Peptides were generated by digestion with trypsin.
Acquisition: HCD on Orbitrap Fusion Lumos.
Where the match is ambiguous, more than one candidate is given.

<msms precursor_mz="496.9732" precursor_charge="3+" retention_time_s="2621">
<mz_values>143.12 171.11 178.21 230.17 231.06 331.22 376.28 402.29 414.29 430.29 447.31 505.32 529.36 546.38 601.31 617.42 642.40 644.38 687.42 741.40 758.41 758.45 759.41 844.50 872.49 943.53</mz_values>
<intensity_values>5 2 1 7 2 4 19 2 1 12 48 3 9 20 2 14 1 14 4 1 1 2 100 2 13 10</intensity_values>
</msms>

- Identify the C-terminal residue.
  K, that is, lysine.

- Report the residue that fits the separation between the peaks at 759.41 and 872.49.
  For a gap of 113.08, the match is leucine or isoleucine (L/I), with residue mass 113.08.

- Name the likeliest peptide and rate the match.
  (+229.16)-TVVDDIAVAK(+229.16) (confidence 0.99)

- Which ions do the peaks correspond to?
  internal AV-CO 143.12
internal AV 171.11
whole tag 230.17
internal DD 231.06
b1 331.22
y1 376.28
a2 402.29
b2 430.29
y2 447.31
b3 529.36
y3 546.38
y4 617.42
b4 644.38
b5-H2O 741.40
b5 759.41
a6 844.50
b6 872.49
b7 943.53